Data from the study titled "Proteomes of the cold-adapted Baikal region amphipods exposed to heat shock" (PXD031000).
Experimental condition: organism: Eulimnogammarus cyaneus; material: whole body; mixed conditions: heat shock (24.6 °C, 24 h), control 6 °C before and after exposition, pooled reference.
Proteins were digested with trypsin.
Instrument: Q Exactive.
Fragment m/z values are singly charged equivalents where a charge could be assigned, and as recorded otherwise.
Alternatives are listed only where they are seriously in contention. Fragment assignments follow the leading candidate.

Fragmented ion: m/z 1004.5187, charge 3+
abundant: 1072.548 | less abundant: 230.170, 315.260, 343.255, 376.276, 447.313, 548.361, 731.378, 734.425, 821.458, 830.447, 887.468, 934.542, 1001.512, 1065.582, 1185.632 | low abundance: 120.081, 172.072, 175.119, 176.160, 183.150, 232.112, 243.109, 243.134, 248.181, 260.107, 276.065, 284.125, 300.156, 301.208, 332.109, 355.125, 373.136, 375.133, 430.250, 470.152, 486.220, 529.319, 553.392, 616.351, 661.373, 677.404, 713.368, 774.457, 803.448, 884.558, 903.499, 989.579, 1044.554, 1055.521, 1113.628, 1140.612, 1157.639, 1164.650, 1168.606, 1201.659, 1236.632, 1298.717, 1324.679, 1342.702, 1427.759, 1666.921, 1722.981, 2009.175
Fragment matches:
ion	m/z
internal-GN	172.07
tag ion	230.17
internal-C[Carbamidomethyl]V-CO	232.11
internal-GNA	243.11
internal-LE	243.13
internal-C[Carbamidomethyl]V	260.11
internal-DC[Carbamidomethyl]	276.07
internal-LEG	300.16
b_1	301.21
internal-EGAD	373.14
internal-DC[Carbamidomethyl]V	375.13
y_1	376.28
b_2	430.25
y_2	447.31
b_3	529.32
y_3	548.36
b_4	616.35
y_4	677.40
b_5-H2O	713.37
b_5	731.38
y_5	734.43
y_6-H2O	803.45
y_6	821.46
b_6	830.45
b_7	887.47
y_7	934.54
b_8	1001.51
a_9	1044.55
b_9-NH3	1055.52
b_9	1072.55
a_10	1157.64
b_10-NH3	1168.61
b_10	1185.63
b_11	1298.72
b_12	1427.76
ID: [TMT6plex]-AEVSDVGNAILEGADC[Carbamidomethyl]VM[Oxidation]LSGETAK[TMT6plex] selected as M+1, high, 90%
Modified residues: a TMT 6/10/11-plex tag on the N-terminus, carbamidomethylation on C16, oxidation on M18 and a TMT 6/10/11-plex tag on K25; Chemical formula: C120[13C]8H214N30[15N]2O46S2; Share of listed intensity explained: 77%; Bonds covered: 19 of 24; Measured neutral mass: 3010.534 Da (M+1 peak); Residues the ladder does not order: G13-M18